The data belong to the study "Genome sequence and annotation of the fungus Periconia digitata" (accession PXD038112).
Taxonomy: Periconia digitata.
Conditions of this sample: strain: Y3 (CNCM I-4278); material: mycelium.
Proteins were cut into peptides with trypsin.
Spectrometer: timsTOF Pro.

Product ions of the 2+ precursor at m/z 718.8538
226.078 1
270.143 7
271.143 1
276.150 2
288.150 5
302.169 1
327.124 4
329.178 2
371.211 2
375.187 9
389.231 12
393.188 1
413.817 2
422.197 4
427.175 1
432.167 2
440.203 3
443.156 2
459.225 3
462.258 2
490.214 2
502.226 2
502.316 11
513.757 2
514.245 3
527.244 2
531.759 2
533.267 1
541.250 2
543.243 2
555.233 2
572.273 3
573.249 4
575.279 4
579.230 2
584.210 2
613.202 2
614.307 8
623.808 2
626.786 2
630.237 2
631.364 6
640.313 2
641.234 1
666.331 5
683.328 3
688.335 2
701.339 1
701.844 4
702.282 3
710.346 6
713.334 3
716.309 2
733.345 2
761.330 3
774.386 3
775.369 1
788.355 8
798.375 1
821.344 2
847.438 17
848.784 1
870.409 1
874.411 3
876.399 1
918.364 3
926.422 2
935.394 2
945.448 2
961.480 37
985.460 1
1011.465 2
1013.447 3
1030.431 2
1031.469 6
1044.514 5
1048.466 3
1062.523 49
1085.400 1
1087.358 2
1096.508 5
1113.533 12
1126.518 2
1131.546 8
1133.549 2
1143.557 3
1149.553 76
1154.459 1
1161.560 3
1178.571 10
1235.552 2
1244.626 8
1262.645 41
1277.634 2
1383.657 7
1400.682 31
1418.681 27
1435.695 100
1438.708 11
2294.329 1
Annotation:
mz,ion
1149.553,y10
1062.523,y9
1262.645,y11
961.480,y8
847.438,y7
389.231,y3
502.316,y4
375.187,b4
788.355,b8-18
1131.546,y10-18
1244.626,y11-18
270.143,b3-18
710.346,precursor-17(2+)
1031.469,b10-17
631.364,y5
1044.514,y9-18
666.331,y12-18(2+)
288.150,b3
573.249,b6-17
575.279,y10(2+)
918.364,b9-17
1048.466,b10
1161.560,b11
702.282,b7-17
1143.557,b11-18
572.273,b6-18
935.394,b9
531.759,y9(2+)
276.150,y2
432.167,int. STNE
302.169,int. LST
Ranked matches:
- SSLSTNESELLEK [very strong, 99%]
Modifications: none; Calculated mass: 1435.7042 Da; Backbone bonds with an ion: 9 of 12; Source protein: Kinesin motor domain-containing protein (PDIGIT_LOCUS701, A0A9W4XDF8); Protein positions: 585-597; Order not shown by the fragments: E7-S8, E12-K13